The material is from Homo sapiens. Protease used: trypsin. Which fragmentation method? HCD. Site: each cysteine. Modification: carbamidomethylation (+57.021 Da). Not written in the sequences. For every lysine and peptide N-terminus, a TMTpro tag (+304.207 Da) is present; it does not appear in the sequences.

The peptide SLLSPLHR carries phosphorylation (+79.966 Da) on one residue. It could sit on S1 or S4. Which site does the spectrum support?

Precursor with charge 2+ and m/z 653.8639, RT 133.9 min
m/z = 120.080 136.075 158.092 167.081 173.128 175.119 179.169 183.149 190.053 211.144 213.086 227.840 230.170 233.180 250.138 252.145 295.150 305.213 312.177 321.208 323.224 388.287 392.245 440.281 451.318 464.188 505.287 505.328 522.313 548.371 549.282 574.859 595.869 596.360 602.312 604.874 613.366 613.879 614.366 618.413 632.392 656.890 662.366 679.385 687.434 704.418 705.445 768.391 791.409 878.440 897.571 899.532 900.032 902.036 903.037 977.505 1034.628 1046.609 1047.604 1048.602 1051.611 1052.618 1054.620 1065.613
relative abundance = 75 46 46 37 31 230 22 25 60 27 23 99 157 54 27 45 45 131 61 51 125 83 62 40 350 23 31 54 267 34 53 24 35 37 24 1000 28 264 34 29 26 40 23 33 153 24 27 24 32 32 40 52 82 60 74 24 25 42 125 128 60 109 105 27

b1 at 392.245, b2 at 505.328 and b3 at 618.413 can be explained by S4 but not by S1. The site is S4: SLLS[+79.9663]PLHR.

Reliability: almost certain
Peaks accounted for: {"158.092": "y1-NH3", "175.119": "y1", "295.150": "y2-NH3", "305.213": "whole tag", "312.177": "y2", "392.245": "b1", "505.287": "y4-NH3", "505.328": "b2", "522.313": "y4", "604.874": "p-H3PO4^2", "618.413": "b3", "687.434": "b4-H3PO4", "704.418": "y6-H3PO4", "897.571": "b6-H3PO4", "1034.628": "b7-H3PO4"}